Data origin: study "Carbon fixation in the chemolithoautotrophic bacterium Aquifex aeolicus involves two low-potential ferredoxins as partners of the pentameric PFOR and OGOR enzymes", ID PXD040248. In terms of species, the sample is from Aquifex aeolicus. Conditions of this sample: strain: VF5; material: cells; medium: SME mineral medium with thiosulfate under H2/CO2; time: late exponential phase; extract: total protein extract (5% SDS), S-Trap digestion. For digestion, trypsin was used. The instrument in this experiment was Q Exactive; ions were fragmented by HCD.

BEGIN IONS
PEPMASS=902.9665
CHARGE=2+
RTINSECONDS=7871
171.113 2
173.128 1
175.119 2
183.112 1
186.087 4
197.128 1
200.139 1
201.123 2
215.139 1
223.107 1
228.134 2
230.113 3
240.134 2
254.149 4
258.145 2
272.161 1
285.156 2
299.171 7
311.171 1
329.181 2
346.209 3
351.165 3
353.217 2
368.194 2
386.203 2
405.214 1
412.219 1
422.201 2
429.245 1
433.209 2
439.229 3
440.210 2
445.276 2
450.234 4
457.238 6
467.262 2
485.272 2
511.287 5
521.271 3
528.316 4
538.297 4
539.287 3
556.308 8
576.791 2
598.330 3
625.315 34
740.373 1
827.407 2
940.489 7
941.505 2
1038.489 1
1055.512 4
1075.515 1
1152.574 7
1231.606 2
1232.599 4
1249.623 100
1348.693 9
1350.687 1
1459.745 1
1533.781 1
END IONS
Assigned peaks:
ion	m/z
y1	175.12
y6	740.37
y7	827.41
y8	940.49
y9	1055.51
y10^2+	576.79
y11	1249.62
y11^2+	625.32
y12	1348.69
y14	1533.78
b3	272.16
b4	329.18
b5	457.24
b6	556.31
y9-NH3	1038.49
y11-H2O	1231.61
y11-NH3	1232.60
b3-H2O	254.15
b4-H2O	311.17
b5-H2O	439.23
b5-NH3	440.21
b6-H2O	538.30
b6-NH3	539.29
a5	429.25
a6	528.32
internal LG	171.11
internal SL-CO	173.13
internal SL-H2O	183.11
internal GQ	186.09
internal VP	197.13
internal QV-CO	200.14
internal SL	201.12
internal QV	228.13
internal SLG-H2O	240.13
internal SLG	258.15
internal GQV	285.16
internal LGQ	299.17
internal SLGQ	386.20
Best hit: ASLGQVPPDLSSMYLAR
Match confidence: almost certain
Alternative assignments: -
Formula: C79H129N21O25S
Calculated monoisotopic mass: 1803.9189 Da
Precursor mass error: -0.3 ppm
Backbone bonds with an ion: 10 of 16
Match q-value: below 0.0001
Protein: Cytochrome c (cyc, O66458)
Residues: 134-150
Organism: Aquifex aeolicus
Measured neutral mass: 1803.918 Da
Residues the ladder does not order: A1-L3, S12-A16